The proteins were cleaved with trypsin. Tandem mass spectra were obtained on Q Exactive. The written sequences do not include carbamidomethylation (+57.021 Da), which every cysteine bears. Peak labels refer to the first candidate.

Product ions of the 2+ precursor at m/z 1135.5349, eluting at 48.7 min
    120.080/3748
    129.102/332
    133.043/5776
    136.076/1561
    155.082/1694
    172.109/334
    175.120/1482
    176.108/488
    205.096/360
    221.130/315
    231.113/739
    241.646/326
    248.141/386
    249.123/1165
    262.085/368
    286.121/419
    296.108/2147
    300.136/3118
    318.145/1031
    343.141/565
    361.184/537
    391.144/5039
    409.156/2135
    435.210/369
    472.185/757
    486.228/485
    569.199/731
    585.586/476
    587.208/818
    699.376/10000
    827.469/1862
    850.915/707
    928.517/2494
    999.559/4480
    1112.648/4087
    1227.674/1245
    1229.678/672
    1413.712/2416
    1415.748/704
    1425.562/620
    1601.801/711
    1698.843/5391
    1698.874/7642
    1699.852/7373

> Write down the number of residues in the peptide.
20 residues.

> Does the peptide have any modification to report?
No, none.

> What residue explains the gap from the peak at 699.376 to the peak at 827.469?
Observed 128.093, residue mass 128.095, matched to lysine (K).

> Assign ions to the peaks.
175.120: y1
361.184: y3
699.376: y6
827.469: y7
928.517: y8
999.559: y9
1112.648: y10
1227.674: y11
1413.712: y13
1601.801: y15
1698.843: y16
249.123: b2
409.156: b3
231.113: b2-H2O
391.144: b3-H2O
1425.562: b13-H2O
221.130: a2
155.082: internal PG
262.085: internal TC
286.121: internal PGM
318.145: internal YPG
472.185: internal PGMGE
120.080: F immonium
133.043: C(cam) immonium
136.076: Y immonium
1699.852: y16 13C

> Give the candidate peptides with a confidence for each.
1. FTCYPGMGEDLATKPLQGER, 0.99

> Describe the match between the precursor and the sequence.
Using the theoretical m/z of 1135.5326, one obtains an error of +2.0 ppm.